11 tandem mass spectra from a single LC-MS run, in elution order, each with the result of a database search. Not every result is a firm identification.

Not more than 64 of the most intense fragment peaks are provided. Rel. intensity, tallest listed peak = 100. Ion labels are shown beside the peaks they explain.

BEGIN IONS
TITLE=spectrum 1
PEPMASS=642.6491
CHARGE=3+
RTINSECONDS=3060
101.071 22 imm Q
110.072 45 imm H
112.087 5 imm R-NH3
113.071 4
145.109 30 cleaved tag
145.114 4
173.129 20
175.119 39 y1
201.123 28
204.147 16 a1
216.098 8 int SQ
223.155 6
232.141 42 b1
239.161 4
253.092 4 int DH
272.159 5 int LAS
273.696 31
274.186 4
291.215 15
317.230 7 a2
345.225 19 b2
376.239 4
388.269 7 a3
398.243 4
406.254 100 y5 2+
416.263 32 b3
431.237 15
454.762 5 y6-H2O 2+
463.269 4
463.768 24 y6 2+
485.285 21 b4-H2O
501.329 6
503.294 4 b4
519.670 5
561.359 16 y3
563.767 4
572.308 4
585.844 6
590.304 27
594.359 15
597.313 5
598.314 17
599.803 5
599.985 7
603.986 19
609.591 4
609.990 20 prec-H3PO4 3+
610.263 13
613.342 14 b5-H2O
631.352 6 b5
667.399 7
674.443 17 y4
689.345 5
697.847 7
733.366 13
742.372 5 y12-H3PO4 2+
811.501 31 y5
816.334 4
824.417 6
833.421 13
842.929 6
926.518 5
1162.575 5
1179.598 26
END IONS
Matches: {"(itraq4)-SLASQSS(ph)DDHLNK(itraq4)R": 0.55, "(itraq4)-SLASQS(ph)SDDHLNK(itraq4)R": 0.45}
The peaks do not settle the modification site.

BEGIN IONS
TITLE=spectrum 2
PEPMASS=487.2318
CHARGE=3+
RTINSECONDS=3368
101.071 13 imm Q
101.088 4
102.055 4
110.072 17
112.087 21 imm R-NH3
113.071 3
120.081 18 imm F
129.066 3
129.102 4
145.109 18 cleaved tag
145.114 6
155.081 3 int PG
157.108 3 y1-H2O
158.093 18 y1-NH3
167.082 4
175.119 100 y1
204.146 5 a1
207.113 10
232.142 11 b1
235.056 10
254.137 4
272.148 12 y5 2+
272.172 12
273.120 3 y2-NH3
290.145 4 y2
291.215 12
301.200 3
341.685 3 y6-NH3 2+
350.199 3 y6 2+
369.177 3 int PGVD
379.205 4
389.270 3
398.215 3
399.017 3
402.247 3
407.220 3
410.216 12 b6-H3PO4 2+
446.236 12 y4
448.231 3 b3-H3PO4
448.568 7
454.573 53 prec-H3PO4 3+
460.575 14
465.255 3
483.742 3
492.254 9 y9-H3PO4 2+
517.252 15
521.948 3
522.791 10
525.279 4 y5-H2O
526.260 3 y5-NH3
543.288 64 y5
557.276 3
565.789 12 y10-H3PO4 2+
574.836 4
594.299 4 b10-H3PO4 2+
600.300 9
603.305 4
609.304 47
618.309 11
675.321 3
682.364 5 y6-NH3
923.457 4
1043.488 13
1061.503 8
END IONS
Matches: {"(itraq4)-SFS(ph)SQRPGVDR": 0.60, "(itraq4)-SFSS(ph)QRPGVDR": 0.40}
The peaks do not settle the modification site.

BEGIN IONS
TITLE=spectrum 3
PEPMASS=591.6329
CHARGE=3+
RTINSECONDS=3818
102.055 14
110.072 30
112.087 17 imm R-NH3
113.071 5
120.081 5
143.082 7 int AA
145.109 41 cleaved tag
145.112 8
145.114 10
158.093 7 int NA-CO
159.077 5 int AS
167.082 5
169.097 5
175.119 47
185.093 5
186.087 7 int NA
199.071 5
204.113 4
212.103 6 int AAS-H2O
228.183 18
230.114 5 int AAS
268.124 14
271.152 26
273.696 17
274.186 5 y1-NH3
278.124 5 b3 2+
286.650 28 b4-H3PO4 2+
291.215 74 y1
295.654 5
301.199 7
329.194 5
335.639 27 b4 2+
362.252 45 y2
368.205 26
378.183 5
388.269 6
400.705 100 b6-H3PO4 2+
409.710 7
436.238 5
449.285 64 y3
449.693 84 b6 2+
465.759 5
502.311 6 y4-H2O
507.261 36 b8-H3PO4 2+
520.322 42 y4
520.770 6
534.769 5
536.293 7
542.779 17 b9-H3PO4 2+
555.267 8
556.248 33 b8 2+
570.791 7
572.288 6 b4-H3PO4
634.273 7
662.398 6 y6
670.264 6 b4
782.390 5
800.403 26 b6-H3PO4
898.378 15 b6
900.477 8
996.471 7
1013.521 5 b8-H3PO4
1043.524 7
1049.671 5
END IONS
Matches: {"(itraq4)-S(ph)RSDIDVNAAASAK(itraq4)": 0.55, "(itraq4)-SRS(ph)DIDVNAAASAK(itraq4)": 0.45}
The peaks do not settle the modification site.

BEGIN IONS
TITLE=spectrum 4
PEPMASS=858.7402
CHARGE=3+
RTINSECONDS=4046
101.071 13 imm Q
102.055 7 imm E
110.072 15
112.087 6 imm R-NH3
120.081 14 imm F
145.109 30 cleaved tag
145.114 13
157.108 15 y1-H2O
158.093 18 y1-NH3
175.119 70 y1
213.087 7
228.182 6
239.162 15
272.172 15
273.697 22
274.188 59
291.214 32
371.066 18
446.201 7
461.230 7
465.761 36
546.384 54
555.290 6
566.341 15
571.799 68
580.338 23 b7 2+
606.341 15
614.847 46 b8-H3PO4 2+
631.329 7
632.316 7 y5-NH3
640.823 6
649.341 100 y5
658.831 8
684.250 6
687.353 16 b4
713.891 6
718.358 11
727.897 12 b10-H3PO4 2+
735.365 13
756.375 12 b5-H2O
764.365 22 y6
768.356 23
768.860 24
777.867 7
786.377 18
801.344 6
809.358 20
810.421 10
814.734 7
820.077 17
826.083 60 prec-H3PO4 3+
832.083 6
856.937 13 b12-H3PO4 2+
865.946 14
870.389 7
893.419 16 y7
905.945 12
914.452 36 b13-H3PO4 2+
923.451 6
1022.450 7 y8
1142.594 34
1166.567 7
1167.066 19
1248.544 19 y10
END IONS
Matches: {"(itraq4)-ERQESLK(itraq4)S(ph)PEEEDQQAFR": 0.90}

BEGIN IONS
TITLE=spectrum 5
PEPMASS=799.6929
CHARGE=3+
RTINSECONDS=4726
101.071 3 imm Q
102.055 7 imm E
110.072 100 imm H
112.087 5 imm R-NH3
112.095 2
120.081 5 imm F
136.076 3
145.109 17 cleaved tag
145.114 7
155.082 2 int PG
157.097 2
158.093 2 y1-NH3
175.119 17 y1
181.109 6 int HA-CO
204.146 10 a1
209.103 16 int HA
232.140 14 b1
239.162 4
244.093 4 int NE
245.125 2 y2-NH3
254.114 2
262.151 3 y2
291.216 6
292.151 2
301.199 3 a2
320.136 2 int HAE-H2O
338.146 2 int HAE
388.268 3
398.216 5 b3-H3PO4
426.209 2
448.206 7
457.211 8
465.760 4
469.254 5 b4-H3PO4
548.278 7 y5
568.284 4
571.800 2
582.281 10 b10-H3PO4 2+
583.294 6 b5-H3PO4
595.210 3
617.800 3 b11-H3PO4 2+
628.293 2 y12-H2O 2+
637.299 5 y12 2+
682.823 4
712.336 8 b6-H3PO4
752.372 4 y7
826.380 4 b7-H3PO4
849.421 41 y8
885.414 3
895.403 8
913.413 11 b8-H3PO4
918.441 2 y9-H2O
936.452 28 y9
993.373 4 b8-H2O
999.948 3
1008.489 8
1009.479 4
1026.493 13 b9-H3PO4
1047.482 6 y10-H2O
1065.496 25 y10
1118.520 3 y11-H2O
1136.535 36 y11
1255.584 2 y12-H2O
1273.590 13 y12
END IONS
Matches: {"(itraq4)-SPS(ph)ANENSLHAESPGFSQASR": 0.90, "(itraq4)-S(ph)PSANENSLHAESPGFSQASR": 0.05}
The peaks do not settle the modification site.

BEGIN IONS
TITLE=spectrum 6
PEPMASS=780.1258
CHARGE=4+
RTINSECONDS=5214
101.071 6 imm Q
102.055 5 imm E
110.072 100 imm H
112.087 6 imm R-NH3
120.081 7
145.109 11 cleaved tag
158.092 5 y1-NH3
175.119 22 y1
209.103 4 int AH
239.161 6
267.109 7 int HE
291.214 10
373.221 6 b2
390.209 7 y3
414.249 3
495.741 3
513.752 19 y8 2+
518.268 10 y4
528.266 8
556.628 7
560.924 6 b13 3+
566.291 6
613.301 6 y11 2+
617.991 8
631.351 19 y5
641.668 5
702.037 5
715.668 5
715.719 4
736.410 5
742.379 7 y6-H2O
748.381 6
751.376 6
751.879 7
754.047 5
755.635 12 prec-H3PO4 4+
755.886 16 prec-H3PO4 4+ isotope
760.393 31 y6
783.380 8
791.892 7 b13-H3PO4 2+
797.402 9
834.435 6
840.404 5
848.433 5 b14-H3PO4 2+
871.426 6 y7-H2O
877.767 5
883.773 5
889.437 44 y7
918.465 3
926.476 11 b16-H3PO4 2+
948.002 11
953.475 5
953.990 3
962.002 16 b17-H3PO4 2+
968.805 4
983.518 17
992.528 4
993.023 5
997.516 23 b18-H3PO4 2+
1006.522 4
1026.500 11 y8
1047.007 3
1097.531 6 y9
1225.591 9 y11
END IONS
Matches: {"(itraq4)-LDNARQS(ph)AERNSNLVGAAHEELQQSR": 0.50, "(itraq4)-LDNARQSAERNS(ph)NLVGAAHEELQQSR": 0.45}
The peaks do not settle the modification site.

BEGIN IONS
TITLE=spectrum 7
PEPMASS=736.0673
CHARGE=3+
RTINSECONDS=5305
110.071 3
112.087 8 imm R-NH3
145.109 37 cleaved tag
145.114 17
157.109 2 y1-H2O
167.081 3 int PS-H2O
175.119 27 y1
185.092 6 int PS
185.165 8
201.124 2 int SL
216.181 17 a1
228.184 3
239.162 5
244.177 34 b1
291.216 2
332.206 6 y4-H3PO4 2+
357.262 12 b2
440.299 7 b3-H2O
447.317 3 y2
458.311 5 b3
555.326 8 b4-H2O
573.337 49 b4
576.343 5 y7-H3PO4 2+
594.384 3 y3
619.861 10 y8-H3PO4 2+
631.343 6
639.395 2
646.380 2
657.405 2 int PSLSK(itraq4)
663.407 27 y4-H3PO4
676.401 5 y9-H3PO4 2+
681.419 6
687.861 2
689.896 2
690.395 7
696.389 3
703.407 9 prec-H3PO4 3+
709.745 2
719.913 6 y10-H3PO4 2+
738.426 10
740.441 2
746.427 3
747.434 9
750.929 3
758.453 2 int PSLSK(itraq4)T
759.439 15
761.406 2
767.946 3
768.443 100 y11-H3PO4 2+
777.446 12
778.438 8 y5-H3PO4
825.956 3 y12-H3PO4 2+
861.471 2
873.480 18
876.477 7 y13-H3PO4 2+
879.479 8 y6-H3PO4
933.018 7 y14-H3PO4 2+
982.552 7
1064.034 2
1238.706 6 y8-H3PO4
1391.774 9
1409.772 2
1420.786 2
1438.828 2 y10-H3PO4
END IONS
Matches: {"(itraq4)-VITDPSLSK(itraq4)TDS(ph)FK(itraq4)R": 0.95}

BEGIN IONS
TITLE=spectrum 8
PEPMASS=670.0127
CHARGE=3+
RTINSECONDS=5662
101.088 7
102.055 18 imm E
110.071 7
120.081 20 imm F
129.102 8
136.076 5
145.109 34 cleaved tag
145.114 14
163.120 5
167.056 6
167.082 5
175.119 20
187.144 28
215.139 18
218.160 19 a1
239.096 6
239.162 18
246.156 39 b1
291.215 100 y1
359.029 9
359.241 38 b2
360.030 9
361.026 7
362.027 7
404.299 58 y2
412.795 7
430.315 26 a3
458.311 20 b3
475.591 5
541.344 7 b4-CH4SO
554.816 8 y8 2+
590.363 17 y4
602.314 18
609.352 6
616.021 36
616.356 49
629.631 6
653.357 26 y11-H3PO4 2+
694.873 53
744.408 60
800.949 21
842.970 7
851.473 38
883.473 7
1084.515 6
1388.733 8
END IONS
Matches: {"(itraq4)-TIVM(ox)GAS(ph)FRNTGEIK(itraq4)": 0.90, "(itraq4)-TIVM(ox)GASFRNT(ph)GEIK(itraq4)": 0.05}
The peaks do not settle the modification site.

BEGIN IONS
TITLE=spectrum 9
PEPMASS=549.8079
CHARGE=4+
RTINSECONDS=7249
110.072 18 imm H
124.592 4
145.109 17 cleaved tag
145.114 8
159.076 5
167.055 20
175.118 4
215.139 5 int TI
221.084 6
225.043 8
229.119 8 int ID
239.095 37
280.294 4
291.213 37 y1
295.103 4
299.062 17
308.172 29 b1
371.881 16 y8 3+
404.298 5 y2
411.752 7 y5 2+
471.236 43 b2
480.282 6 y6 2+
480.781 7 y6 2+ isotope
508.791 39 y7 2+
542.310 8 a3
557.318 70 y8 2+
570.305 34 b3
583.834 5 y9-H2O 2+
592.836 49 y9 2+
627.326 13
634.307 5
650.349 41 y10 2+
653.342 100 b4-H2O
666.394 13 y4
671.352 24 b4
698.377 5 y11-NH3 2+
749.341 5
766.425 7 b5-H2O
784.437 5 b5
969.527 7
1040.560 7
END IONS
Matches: {"(itraq4)-YYVTIIDAPGHRDFIK(itraq4)": 0.99}

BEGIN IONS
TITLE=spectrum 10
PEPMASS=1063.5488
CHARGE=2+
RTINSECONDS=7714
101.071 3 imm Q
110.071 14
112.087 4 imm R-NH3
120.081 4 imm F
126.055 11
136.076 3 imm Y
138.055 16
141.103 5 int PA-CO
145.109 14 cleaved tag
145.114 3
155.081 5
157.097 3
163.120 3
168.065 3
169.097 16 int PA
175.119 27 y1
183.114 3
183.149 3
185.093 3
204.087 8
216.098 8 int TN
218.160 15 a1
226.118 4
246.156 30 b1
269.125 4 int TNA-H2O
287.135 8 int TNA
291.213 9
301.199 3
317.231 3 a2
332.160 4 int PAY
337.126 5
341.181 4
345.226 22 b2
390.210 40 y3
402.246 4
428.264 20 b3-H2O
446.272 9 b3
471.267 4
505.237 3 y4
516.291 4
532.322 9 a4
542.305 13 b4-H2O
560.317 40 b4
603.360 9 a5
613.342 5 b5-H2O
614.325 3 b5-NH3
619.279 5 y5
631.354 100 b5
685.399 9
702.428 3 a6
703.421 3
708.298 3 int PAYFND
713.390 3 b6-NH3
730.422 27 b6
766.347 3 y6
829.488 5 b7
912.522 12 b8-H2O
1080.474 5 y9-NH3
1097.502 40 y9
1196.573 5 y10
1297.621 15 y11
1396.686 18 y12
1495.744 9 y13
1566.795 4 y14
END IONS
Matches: {"(itraq4)-TVTNAVVTVPAYFNDSQR": 0.99}

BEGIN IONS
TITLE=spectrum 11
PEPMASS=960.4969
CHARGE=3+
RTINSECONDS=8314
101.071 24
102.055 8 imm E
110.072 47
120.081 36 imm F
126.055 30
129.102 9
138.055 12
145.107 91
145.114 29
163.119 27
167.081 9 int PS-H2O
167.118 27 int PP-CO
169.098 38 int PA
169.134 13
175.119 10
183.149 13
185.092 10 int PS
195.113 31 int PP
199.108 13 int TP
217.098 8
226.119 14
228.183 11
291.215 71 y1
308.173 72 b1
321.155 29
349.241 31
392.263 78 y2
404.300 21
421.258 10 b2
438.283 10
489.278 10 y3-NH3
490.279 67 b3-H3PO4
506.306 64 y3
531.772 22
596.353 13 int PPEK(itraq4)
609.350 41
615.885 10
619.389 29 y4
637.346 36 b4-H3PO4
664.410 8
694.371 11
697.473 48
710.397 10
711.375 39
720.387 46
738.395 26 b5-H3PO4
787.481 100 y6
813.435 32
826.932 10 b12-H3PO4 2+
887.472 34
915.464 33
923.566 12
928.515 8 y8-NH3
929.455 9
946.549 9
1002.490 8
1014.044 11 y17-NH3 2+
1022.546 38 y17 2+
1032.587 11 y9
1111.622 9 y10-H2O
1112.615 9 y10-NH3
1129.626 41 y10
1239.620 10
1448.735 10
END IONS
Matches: {"(itraq4)-YLS(ph)FTPPEK(itraq4)DGFPSGTPALNTK(itraq4)": 0.80, "(itraq4)-YLSFT(ph)PPEK(itraq4)DGFPSGTPALNTK(itraq4)": 0.15}
The peaks do not settle the modification site.

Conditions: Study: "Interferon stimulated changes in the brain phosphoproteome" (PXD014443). The sample was sourced from Mus musculus. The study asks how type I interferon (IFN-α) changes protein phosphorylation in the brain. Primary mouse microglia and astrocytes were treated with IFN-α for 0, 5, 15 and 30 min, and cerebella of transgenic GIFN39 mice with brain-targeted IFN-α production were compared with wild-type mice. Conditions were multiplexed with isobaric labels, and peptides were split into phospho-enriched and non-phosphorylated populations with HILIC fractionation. Conditions of this sample: material: primary astrocytes; extract: singly phosphorylated peptides; fraction: 2. Protein cleavage by trypsin. What were the spectra measured on? Q Exactive.